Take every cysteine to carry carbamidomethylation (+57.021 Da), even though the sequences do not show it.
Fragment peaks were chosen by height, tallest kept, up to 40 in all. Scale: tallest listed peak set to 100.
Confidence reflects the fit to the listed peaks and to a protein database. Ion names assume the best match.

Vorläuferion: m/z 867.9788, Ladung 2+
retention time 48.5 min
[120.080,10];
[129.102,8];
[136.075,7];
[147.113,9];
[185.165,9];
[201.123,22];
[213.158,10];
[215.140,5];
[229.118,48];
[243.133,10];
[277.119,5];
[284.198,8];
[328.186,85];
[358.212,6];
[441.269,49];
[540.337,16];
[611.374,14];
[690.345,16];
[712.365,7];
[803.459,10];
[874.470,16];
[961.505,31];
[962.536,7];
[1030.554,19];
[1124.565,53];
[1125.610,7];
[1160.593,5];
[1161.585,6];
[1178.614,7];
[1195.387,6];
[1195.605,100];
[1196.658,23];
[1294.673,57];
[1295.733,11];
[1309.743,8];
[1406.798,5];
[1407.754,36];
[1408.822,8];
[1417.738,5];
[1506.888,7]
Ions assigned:
ion	m/z
y1	147.113
y6	690.345
y8	874.470
y9	961.505
y10	1124.565
y11	1195.605
y12	1294.673
y13	1407.754
b2	229.118
b3	328.186
b4	441.269
b5	540.337
b6	611.374
y1-H2O	129.102
a2	201.123
internal-IV-CO	185.165
internal-IV	213.158
internal-LVA	284.198
imm Y	136.075
ID: DIVLVAYSALGSQRDK (90%)
PTMs: none
Monoisotopic mass: 1733.9312 Da
Explained intensity: 77%
Source protein: Aldo-keto reductase family 1 member C3 (AKR1C3, P42330)
Protein positions: 210-225
Species: Homo sapiens
Measured neutral mass: 1733.943 Da
Order not shown by the fragments: D1-I2, A9-L10, G11-D15

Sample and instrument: The analysed material came from Homo sapiens. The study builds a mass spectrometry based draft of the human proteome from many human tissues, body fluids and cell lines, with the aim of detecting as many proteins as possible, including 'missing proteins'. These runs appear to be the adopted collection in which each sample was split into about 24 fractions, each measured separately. Protease for the digest: trypsin. MS/MS fragmentation: HCD.